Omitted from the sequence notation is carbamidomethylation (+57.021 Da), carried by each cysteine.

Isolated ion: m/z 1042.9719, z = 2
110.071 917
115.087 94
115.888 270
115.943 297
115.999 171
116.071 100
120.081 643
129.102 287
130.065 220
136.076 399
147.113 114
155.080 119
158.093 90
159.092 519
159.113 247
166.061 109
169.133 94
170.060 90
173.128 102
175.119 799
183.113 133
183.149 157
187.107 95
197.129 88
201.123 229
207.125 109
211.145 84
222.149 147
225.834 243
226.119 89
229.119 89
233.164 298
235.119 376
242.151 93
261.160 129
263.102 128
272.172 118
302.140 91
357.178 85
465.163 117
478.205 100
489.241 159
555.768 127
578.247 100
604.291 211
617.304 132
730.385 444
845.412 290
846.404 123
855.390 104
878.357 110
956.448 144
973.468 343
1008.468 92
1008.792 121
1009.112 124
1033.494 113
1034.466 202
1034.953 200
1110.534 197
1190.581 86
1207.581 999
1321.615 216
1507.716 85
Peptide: IFDSDWNPHQDLQAQDR
ID confidence: very high, 99%
PTMs: none
Formula: C90H129N27O31
Precursor error: -2.7 ppm
Intensity explained: 64%
Identified fragments: 110.071 (immonium H) | 120.081 (immonium F) | 158.093 (y1-NH3+) | 159.092 (immonium W) | 175.119 (y1+) | 201.123 (int. DL-CO) | 207.125 (int. PH-CO) | 229.119 (int. DL) | 233.164 (a2+) | 235.119 (int. PH) | 242.151 (int. LQ) | 261.160 (b2+) | 263.102 (int. FD) | 357.178 (int. QDL) | 465.163 (int. FDSD) | 478.205 (int. PHQD) | 489.241 (y4+) | 555.768 (y9++) | 578.247 (b5+) | 604.291 (y10++) | 617.304 (y5+) | 730.385 (y6+) | 845.412 (y7+) | 855.390 (y14++) | 878.357 (b7+) | 956.448 (y8-NH3+) | 973.468 (y8+) | 1034.466 (p-NH3++) | 1110.534 (y9+) | 1207.581 (y10+) | 1321.615 (y11+) | 1507.716 (y12+)

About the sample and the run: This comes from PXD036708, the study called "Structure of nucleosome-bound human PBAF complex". Material from Homo sapiens was analysed. The sample: strain: Expi293F; material: purified recombinant PBAF complex bound to acetylated nucleosome; treatment: DSS cross-linking with ADP-BeF3. Protein digestion was performed with trypsin. These are HCD spectra acquired on Q Exactive.